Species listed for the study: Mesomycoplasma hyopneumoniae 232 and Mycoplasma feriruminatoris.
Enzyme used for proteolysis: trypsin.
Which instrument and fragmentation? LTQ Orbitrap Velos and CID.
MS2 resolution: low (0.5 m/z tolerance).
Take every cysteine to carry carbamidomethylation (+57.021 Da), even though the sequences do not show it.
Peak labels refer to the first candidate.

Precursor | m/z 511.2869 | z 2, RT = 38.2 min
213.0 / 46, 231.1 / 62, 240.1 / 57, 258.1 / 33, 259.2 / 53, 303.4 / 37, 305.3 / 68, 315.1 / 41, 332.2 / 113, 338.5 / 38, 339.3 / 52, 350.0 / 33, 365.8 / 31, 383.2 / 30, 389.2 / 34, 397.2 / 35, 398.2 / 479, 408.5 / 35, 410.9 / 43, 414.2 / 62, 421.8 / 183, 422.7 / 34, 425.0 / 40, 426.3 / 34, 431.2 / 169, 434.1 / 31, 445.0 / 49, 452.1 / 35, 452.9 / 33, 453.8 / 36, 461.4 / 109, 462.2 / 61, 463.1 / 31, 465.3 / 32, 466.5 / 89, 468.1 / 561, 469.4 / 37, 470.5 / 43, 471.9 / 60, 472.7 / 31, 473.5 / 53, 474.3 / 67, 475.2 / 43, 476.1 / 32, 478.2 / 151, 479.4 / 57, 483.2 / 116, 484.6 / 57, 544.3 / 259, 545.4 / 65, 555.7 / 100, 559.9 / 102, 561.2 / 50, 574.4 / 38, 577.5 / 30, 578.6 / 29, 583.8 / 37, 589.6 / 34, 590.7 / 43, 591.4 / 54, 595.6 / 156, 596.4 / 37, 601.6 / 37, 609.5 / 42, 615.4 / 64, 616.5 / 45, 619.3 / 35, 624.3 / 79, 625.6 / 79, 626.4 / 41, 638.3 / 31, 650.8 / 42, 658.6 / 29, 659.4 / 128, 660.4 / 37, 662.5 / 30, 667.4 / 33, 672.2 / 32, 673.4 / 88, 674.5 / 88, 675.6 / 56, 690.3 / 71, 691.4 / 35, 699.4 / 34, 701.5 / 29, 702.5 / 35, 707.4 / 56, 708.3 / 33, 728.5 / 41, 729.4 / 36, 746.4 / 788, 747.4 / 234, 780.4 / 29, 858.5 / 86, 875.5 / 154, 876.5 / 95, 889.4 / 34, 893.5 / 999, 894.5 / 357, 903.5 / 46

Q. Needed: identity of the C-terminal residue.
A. Lysine, K.

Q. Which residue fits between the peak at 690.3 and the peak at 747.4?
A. gap=57.1; residue=glycine (G); residue mass=57.0

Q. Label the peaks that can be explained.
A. y3 +GQK (332.2) | y4 +V (431.2) | y5 +I (544.3) | y6 +D (659.4) | y7 +S (746.4) | y8 +F (893.5) | b4 (478.2) | b6 +IV (690.3) | b7 +G (747.4) | b8 +Q (875.5) | y3-NH3 (315.1) | b2-NH3 (259.2) | b8-NH3 (858.5) | y5 13C (545.4) | y6 13C (660.4) | b6 13C (691.4) | y8 13C (894.5)

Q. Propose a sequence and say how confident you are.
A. KFSDIVGQK, probability 99%

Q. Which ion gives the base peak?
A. The ion observed at m/z 893.5 is y8. It represents the last 8 residues (FSDIVGQK), charge 1+.

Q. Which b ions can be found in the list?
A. b4, b6, b7 and b8.

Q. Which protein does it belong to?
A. DNA polymerase III subunit gamma/tau (dnaX, Q601S8, Mesomycoplasma hyopneumoniae), residues 23 to 31.